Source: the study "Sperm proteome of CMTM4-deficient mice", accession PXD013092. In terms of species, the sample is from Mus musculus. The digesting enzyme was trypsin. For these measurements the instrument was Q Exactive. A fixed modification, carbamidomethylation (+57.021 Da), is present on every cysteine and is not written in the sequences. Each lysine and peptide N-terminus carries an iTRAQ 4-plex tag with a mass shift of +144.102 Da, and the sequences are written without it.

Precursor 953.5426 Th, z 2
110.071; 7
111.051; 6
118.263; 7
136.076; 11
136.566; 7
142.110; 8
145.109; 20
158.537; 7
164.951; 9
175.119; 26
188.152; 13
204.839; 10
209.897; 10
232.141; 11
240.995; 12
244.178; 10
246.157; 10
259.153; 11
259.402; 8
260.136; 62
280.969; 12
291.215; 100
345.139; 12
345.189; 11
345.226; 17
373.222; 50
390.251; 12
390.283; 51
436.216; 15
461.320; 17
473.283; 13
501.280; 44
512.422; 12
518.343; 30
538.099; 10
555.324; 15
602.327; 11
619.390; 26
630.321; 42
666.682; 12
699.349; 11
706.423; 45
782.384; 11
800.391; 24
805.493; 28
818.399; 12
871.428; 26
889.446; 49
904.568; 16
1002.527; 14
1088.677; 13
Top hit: DIQESTALVVSTGAVK, probability 99%
Molecular formula: C77[13C]6H144N20[15N]2O28 | Precursor error: +2.3 ppm | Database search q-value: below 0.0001
Interpreted peaks: 291.215 [y1+]; 260.136 [b1+]; 390.283 [y2+]; 373.222 [b2+]; 889.446 [b7+]; 706.423 [y6+]; 501.280 [b3+]; 630.321 [b4+]; 518.343 [y4+]; 805.493 [y7+]; 871.428 [b7-H2O+]; 619.390 [y5+]; 800.391 [b6-H2O+]; 145.109 [whole tag]; 461.320 [y3+]; 345.226 [a2+]; 904.568 [y8+]; 1002.527 [b8+]; 473.283 [a3+]; 1088.677 [y10+]; 345.139 [int QES]; 818.399 [b6+]; 699.349 [b5-H2O+]; 602.327 [a4+]; 232.141 [a1+]